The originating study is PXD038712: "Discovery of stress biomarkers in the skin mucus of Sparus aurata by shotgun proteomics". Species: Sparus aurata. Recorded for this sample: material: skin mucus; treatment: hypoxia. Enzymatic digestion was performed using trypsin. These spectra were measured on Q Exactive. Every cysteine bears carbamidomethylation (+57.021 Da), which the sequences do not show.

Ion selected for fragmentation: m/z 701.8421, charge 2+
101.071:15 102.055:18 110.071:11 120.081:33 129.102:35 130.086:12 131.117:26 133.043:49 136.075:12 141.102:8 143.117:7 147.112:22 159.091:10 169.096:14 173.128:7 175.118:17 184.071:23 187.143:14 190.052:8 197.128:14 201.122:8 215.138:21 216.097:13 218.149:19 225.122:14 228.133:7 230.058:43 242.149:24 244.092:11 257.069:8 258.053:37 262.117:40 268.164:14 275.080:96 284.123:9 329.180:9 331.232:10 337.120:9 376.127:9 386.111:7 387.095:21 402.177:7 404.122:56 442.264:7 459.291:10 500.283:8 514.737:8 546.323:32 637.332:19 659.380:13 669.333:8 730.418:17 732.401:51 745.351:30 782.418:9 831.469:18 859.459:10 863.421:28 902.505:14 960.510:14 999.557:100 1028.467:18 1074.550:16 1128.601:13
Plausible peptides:
#1 CNEPAVWSQLAK	firm
Molecular formula: C61H95N17O19S; Calculated monoisotopic mass: 1401.6711 Da; Error: -1.0 ppm; Explained intensity: 61%; Cleavages seen: 10 of 11; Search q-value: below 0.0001; Source protein: Clathrin heavy chain (cltca, A0A671V0B5); Protein's organism: Sparus aurata; Residues the ladder does not order: C1-N2
Labelled peaks: y9 = 999.557, b2 = 275.080, b3 = 404.122, y6 = 732.401, a1 = 133.043, b2-NH3 = 258.053, y1-H2O = 129.102, y5 = 546.323, int(QL) = 242.149, y1 = 147.112, b3-NH3 = 387.095, y2 = 218.149, y7 = 831.469, E immonium = 102.055, Q immonium = 101.071, y8 = 902.505, int(PA) = 169.096, int(PAV) = 268.164, y10 = 1128.601, int(SQ) = 216.097, y1-NH3 = 130.086, int(NE) = 244.092, y3 = 331.232, W immonium = 159.091, y4 = 459.291, a3 = 376.127, int(SQL) = 329.180, int(PAVWSQ) = 669.333, y9++ = 500.283, y2-NH3 = 201.122, b2-H2O = 257.069, int(PA-CO) = 141.102, b3-H2O = 386.111, y4-NH3 = 442.264, int(WSQ) = 402.177